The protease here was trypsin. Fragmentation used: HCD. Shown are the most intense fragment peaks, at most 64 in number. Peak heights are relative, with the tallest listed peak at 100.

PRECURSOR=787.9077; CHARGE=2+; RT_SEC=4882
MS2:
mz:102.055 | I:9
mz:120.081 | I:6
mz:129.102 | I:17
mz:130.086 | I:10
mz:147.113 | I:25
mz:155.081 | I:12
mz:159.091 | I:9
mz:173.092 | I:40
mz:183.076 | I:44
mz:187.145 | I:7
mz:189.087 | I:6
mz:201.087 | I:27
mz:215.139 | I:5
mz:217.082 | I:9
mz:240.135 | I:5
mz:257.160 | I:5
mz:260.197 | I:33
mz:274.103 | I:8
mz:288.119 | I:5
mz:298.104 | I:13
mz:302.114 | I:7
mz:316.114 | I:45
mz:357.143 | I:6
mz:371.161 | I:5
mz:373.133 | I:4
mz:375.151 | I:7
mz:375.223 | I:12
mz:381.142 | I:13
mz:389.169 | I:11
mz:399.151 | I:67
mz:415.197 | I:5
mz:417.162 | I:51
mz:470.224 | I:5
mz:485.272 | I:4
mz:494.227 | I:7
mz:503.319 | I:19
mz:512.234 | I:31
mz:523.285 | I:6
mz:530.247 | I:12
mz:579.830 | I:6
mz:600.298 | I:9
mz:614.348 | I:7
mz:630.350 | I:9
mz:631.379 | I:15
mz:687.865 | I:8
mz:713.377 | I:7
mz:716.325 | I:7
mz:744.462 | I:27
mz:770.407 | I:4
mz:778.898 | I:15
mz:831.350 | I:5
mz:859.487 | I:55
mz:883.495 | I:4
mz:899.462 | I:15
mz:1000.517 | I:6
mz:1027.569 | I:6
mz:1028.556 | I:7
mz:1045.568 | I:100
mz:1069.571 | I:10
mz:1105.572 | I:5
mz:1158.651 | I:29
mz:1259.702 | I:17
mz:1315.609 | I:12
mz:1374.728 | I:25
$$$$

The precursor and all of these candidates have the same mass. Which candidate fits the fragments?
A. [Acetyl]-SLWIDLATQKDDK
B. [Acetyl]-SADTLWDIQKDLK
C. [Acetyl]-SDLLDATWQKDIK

Which one? B, [Acetyl]-SADTLWDIQKDLK. Count of matched b and y ions: 2 for A, 22 for B and 6 for C.

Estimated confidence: firm, 99%
Matched peaks:
147.113: y(1)
260.197: y(2)
375.223: y(3)
503.319: y(4)
631.379: y(5)
744.462: y(6)
859.487: y(7)
1045.568: y(8)
523.285: y(8)++
1158.651: y(9)
579.830: y(9)++
1259.702: y(10)
630.350: y(10)++
1374.728: y(11)
687.865: y(11)++
201.087: b(2)
316.114: b(3)
417.162: b(4)
530.247: b(5)
716.325: b(6)
831.350: b(7)
1315.609: b(11)
129.102: y(1)-H2O
130.086: y(1)-NH3
614.348: y(5)-NH3
183.076: b(2)-H2O
298.104: b(3)-H2O
399.151: b(4)-H2O
512.234: b(5)-H2O
102.055: a(1)
173.092: a(2)
288.119: a(3)
389.169: a(4)
778.898: parent-H2O++
187.145: TL-CO internal
189.087: DT-CO internal
215.139: TL internal
217.082: DT internal
257.160: QK internal
302.114: WD internal
415.197: LWD internal
485.272: DIQK internal
159.091: imm W